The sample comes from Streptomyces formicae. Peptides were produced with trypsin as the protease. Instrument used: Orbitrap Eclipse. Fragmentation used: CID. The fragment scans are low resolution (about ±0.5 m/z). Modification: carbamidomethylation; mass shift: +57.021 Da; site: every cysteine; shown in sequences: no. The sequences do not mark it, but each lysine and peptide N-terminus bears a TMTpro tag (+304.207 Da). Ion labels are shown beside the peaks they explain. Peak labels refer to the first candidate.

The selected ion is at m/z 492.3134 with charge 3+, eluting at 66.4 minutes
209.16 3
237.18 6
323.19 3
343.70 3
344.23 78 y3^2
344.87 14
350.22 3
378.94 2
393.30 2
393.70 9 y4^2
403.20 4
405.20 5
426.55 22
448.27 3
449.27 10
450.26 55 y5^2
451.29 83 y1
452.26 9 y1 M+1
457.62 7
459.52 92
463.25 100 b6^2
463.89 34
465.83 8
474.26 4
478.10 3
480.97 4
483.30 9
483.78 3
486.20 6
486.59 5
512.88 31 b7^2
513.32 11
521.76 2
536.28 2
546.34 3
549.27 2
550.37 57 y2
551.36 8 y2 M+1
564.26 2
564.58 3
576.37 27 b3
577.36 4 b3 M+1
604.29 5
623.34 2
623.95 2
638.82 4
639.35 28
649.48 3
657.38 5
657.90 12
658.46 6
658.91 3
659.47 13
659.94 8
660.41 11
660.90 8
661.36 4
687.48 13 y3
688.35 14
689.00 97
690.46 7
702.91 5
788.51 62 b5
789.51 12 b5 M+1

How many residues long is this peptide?
Residue count: 8.

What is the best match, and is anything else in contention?
VGDLVHVK
Confidence: confident

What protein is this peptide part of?
Acyl-CoA thioesterase YciA, involved in membrane biogenesis (KY5_3212c, A0A291Q8V8), residues 80 to 87; the same sequence is also encoded elsewhere (other genes: 1).